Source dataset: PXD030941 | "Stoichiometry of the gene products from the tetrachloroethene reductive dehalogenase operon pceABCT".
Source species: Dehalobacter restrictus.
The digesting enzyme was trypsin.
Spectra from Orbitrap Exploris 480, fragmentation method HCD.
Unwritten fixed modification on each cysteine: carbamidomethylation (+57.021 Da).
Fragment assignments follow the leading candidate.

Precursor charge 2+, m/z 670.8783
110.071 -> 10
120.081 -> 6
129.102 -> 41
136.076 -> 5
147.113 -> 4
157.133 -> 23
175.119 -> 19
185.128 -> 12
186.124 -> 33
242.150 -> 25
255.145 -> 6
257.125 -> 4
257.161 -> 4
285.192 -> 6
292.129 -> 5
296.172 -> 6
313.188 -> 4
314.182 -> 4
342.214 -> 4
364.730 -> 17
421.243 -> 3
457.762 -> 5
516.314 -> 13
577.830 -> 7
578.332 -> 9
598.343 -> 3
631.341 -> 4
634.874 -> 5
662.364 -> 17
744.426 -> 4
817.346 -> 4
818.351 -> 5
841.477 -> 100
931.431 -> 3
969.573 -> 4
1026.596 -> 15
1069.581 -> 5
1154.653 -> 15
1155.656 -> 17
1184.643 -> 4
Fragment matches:
y(1)	175.119
y(2)-NH3	255.145
y(7)++	342.214
precursor-NH3++	662.364
b(11)	1069.581
y(12)	1184.643
Best match: RMEIGAVIGAAPR, 0.90
Modified residues: none
Molecular formula: C57H101N19O16S
Monoisotopic mass: 1339.7394 Da
Precursor error: +1.9 ppm
Explained intensity: 11%
Cleavages seen: 4 of 12
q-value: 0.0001
From protein: Phosphoribosylformylglycinamidine synthase (GQ588_13925, A0A857DLQ6)
Position in protein: 423-435
Precursor neutral mass: 1339.742 Da
Stretches of unproven order: M2-A6, V7-A11
Probably co-isolated: ALGAGKPLDEVLR/2 at m/z 669.89, with b(2) 185.128, b(3) 242.150, b(4) 313.188, y(4) 516.314, y(5) 631.341, y(6) 744.426, y(7) 841.477, y(8) 969.573, y(9) 1026.596, y(11) 1154.653